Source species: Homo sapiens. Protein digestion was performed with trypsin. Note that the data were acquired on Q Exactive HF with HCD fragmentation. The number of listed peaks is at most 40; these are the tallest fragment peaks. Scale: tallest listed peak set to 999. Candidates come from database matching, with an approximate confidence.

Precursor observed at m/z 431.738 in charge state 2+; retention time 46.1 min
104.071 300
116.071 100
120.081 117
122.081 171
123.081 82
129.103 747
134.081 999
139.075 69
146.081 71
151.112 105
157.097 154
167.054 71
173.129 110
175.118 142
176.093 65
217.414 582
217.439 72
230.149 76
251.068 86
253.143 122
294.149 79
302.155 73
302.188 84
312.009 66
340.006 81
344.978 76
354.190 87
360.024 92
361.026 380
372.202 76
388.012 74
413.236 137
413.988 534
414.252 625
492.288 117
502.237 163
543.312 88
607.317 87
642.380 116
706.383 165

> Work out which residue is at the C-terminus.
K, that is, lysine.

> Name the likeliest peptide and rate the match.
GVVDVVM[+15.9949]K [0.99]

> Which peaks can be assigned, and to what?
129.103 (a2), 157.097 (b2), 230.149 (y2-CH4SO), 294.149 (y2), 492.288 (y4), 543.312 (y5-CH4SO), 607.317 (y5), 642.380 (y6-CH4SO), 706.383 (y6)

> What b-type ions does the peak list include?
b2.

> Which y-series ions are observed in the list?
y2, y4, y5 and y6.

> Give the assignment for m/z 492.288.
m/z 492.288 corresponds to y4, i.e. the last 4 residues (VVMK), charge 1+.